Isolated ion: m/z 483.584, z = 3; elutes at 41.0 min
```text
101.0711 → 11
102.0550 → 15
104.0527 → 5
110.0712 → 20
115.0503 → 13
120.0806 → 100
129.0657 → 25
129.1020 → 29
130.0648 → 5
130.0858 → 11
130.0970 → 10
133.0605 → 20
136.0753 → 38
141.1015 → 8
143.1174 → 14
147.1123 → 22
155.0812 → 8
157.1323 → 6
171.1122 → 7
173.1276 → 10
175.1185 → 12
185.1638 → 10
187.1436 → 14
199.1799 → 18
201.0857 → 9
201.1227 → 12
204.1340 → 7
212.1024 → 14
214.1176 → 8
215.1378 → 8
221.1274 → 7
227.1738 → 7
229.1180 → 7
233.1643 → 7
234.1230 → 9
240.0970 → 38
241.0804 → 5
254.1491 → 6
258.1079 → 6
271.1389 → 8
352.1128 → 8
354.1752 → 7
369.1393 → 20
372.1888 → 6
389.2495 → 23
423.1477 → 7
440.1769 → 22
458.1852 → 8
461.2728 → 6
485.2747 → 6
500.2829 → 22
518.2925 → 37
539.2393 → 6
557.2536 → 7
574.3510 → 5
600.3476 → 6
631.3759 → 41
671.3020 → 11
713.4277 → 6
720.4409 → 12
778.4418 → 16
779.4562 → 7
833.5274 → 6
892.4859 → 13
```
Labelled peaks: 101.0711 (Q immonium) | 102.0550 (a1) | 120.0806 (F immonium) | 129.1020 (y1-H2O) | 130.0858 (y1-NH3) | 143.1174 (AV-CO internal) | 147.1123 (y1) | 171.1122 (AV internal) | 201.0857 (EA internal) | 214.1176 (VN internal) | 240.0970 (b2-H2O) | 241.0804 (b2-NH3) | 258.1079 (b2) | 354.1752 (EK(gg)-H2O internal) | 369.1393 (b3-H2O) | 372.1888 (EK(gg) internal) | 389.2495 (y2) | 440.1769 (b4-H2O) | 458.1852 (b4) | 500.2829 (y3-H2O) | 518.2925 (y3) | 539.2393 (b5-H2O) | 557.2536 (b5) | 631.3759 (y4) | 671.3020 (b6) | 778.4418 (y5) | 892.4859 (y6)
Candidate sequences:
#1 EQEAVNFLEK(gg)K (99%)
Mods: a diglycine remnant of ubiquitin on K10 | Explained intensity: 57% | Bond coverage: 8 of 10 | Precursor neutral mass: 1447.730 Da | Residues whose order the peaks leave open: E1-Q2, E3-A4

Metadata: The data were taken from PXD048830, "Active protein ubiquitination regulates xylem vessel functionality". Sample origin: Arabidopsis thaliana. Experimental condition: material: seedling; treatment: dexamethasone (DEX); dose: 10 uM; time: 6 h; medium: Murashige and Skoog medium; extract: ubiquitin remnant (K-ε-GG) peptide immunoprecipitation. Cleavage enzyme: trypsin. Acquired on Q Exactive Plus with HCD.